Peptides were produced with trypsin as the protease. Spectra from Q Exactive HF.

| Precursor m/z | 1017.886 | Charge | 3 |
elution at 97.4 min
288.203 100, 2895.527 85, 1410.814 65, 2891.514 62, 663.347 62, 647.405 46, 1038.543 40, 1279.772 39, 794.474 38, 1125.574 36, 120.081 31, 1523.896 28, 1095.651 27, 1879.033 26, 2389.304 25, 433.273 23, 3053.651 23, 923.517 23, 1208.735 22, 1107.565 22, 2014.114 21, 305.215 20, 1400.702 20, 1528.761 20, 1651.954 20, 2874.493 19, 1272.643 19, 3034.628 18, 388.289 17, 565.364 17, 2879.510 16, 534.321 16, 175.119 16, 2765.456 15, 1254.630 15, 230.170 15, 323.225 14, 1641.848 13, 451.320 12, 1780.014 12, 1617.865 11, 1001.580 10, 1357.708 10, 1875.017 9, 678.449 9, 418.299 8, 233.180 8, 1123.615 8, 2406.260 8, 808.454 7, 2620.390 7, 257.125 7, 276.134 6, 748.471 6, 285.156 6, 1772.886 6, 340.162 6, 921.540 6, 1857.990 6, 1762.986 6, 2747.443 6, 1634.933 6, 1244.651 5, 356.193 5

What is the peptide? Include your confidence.
[+304.2071]-QTLFEDSFQQIMALK[+304.2071]PYDLR
Conf.: 0.99

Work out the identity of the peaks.
m/z 120.081: F immonium
m/z 175.119: y1
m/z 257.125: internal-QQ
m/z 276.134: internal-FQ
m/z 288.203: y2
m/z 305.215: tag ion
m/z 433.273: b1
m/z 534.321: b2
m/z 647.405: b3
m/z 663.347: y5
m/z 748.471: internal-MALK[+304.2071]
m/z 794.474: b4
m/z 808.454: internal-K[+304.2071]PYD
m/z 923.517: b5
m/z 1038.543: b6
m/z 1095.651: y6
m/z 1107.565: b7-H2O
m/z 1125.574: b7
m/z 1208.735: y7
m/z 1244.651: a8
m/z 1254.630: b8-H2O
m/z 1272.643: b8
m/z 1279.772: y8
m/z 1400.702: b9
m/z 1410.814: y9
m/z 1523.896: y10
m/z 1528.761: b10
m/z 1634.933: y11-NH3
m/z 1641.848: b11
m/z 1651.954: y11
m/z 1762.986: y12-NH3
m/z 1772.886: b12
m/z 1780.014: y12
m/z 2014.114: y14
m/z 2389.304: b15
m/z 2747.443: b18-NH3

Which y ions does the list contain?
y1, y2, y5, y6, y7, y8, y9, y10, y11, y12 and y14.

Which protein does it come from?
NEDD4-like E3 ubiquitin-protein ligase WWP1 (Wwp1, F7FIK1), residues 620 to 639.

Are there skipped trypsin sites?
No missed cleavages.

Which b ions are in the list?
b1, b2, b3, b4, b5, b6, b7, b8, b9, b10, b11, b12 and b15.